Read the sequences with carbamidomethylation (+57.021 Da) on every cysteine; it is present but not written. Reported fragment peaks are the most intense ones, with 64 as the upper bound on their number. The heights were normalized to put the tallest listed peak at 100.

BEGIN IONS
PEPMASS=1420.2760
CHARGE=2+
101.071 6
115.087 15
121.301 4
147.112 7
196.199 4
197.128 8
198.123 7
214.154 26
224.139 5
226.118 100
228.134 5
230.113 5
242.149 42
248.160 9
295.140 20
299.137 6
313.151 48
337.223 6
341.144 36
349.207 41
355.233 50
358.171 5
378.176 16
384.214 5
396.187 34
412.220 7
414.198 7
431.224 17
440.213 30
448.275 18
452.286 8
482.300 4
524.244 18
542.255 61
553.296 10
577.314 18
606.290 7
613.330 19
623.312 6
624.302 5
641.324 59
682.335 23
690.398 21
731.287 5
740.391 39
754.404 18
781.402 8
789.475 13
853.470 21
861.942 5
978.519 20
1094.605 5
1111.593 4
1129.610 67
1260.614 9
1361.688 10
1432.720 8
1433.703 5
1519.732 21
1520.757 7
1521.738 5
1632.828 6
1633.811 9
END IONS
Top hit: QLLPQSTQVVLLSATMPQDVLEVTTK - 99%
Mods: none; Elemental formula: C125H215N31O41S; Theoretical neutral mass: 2838.5412 Da; Mass error: -1.3 ppm; Bond coverage: 15 of 25; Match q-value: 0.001; Source protein: ATP-dependent RNA helicase eIF4A (tif-1, Q7RV88); Taxon: Neurospora crassa; Measured neutral mass: 2838.537 Da
Annotated peaks:
1129.610	y10+
542.255	internal-PQSTQ
641.324	internal-PQSTQV
355.233	b3+
313.151	internal-PQS
242.149	b2+
349.207	y3+
341.144	internal-PQD
440.213	internal-PQDV
214.154	a2+
682.335	internal-PQDVLE
690.398	y6+
978.519	b9-NH3+
295.140	internal-PQS-H2O
577.314	y5+
448.275	y4+
789.475	y7+
1361.688	y12+
553.296	internal-PQDVL
248.160	y2+
1432.720	y13+
452.286	b4+
147.112	y1+
414.198	internal-PQST
101.071	a1+
1632.828	y15+
337.223	b3-H2O+
224.139	b2-H2O+
1094.605	b10+
1111.593	y10-H2O+

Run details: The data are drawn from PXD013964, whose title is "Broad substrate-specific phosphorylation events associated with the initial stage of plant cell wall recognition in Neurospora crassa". The sample material stems from Neurospora crassa. The sample: strain: FGSC 2489; genotype: wild type; medium: Vogel's salts, pre-grown on 2% sucrose; treatment: glucomannodextrins; dose: 2 mM; time: 2 minute. Protease: trypsin. MS used: Q Exactive.